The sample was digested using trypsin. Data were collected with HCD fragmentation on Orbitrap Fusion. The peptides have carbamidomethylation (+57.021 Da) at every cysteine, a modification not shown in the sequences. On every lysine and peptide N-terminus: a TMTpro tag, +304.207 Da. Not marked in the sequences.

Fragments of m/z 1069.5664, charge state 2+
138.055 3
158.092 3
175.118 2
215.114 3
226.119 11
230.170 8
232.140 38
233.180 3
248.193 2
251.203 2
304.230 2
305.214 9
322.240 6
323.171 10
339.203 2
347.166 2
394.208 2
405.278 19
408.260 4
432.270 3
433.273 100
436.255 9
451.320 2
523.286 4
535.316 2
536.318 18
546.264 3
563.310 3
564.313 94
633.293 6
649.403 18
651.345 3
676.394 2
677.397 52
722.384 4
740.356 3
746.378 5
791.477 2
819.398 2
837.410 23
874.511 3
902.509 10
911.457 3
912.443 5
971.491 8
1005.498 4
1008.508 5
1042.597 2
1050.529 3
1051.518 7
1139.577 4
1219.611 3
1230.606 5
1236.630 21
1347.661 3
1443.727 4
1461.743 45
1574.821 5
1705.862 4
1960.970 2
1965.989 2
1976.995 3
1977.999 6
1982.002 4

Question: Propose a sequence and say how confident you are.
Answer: {"QMLPQPAPPQLSQADGR": "very strong"}

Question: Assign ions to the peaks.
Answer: 433.273 is b1; 564.313 is b2; 677.397 is b3; 1461.743 is y14; 232.140 is y2; 1236.630 is y12; 405.278 is a1; 536.318 is a2; 649.403 is a3; 226.119 is internal-PQ; 323.171 is internal-PQP; 902.509 is b5; 436.255 is internal-LPQP; 305.214 is whole tag; 971.491 is y9; 1051.518 is y10-NH3; 633.293 is y6; 746.378 is y7; 1574.821 is y15; 1705.862 is y16; 523.286 is internal-PPQLS; 1139.577 is y11; 1443.727 is y14-H2O; 158.092 is y1-NH3; 1219.611 is y12-NH3; 1347.661 is y13-NH3; 215.114 is y2-NH3; 651.345 is internal-PPQLSQ; 1050.529 is y10-H2O; 546.264 is y5; 874.511 is a5; 339.203 is internal-LPQ; 394.208 is internal-PQPA; 347.166 is y3; 175.118 is y1

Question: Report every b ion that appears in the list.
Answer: b1, b2, b3 and b5.

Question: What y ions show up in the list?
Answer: y1, y2, y3, y5, y6, y7, y9, y11, y12, y14, y15 and y16.

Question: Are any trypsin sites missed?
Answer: None were missed.